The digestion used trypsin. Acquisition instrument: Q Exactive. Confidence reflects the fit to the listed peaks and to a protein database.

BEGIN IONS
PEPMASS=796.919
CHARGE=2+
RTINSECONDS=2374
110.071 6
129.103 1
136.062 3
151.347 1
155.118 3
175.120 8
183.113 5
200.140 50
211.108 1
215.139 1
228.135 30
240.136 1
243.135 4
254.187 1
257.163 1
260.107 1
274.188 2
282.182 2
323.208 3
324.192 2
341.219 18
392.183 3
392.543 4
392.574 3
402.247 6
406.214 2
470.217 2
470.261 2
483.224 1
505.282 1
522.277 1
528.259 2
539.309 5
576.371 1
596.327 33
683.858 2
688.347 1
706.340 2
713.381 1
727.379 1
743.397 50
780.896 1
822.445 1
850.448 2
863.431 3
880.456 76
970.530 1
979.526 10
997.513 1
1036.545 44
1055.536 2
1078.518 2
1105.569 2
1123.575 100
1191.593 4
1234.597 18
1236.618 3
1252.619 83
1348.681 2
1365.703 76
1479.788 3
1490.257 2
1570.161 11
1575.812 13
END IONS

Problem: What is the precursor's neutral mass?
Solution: 1591.823 Da [(m/z − 1.00728) × 2].

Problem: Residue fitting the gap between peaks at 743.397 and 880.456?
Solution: Peak-to-peak difference 137.059; matches histidine (H), residue mass 137.059.

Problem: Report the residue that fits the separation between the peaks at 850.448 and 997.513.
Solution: Observed 147.065, residue mass 147.068, matched to phenylalanine (F).

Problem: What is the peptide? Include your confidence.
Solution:
1. NLLESGVHFGHQVR | 0.99

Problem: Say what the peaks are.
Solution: 175.120 (y1), 274.188 (y2), 402.247 (y3), 539.309 (y4), 596.327 (y5), 743.397 (y6), 880.456 (y7), 979.526 (y8), 1036.545 (y9), 1123.575 (y10), 1252.619 (y11), 1365.703 (y12), 228.135 (b2), 341.219 (b3), 470.261 (b4), 713.381 (b7), 850.448 (b8), 997.513 (b9), 1191.593 (b11), 257.163 (y2-NH3), 522.277 (y4-NH3), 863.431 (y7-NH3), 1105.569 (y10-H2O), 1348.681 (y12-NH3), 211.108 (b2-NH3), 323.208 (b3-H2O), 324.192 (b3-NH3), 200.140 (a2), 822.445 (a8), 215.139 (LE-CO internal), 243.135 (LE internal), 470.217 (FGHQ internal), 110.071 (imm. H)